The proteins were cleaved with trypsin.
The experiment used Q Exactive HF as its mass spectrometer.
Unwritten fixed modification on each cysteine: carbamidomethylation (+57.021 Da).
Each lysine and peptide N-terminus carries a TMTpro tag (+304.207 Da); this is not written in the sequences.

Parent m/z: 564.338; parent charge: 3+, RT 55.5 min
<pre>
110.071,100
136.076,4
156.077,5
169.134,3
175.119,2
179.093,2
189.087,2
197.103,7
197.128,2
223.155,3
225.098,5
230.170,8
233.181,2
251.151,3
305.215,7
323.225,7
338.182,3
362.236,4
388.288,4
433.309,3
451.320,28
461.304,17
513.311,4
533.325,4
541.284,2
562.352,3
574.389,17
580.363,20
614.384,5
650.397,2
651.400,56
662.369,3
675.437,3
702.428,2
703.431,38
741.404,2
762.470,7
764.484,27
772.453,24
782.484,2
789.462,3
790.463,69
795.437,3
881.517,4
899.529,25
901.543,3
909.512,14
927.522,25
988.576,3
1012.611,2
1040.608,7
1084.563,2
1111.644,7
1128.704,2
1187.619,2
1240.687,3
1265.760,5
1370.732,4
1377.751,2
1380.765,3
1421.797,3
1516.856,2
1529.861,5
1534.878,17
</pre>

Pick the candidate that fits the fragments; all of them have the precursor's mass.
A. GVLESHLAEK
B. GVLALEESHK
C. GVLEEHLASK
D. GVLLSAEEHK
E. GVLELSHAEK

The answer is A.

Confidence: high
Interpreted peaks: 110.07 [immonium H], 790.46 [b5], 651.40 [y3], 703.43 [b4], 451.32 [y1], 764.48 [y4], 927.52 [b6], 899.53 [a6], 772.45 [b5-H2O], 580.36 [y2], 574.39 [b3], 461.30 [b2], 909.51 [b6-H2O], 762.47 [a5], 305.22 [tag ion], 1040.61 [b7], 1111.64 [b8], 197.10 [SH-CO internal], 225.10 [SH internal], 362.24 [b1], 675.44 [a4], 988.58 [y6], 251.15 [HL internal], 1240.69 [b9], 901.54 [y5], 562.35 [y2-H2O], 433.31 [a2], 223.16 [HL-CO internal], 338.18 [SHL internal], 1012.61 [a7]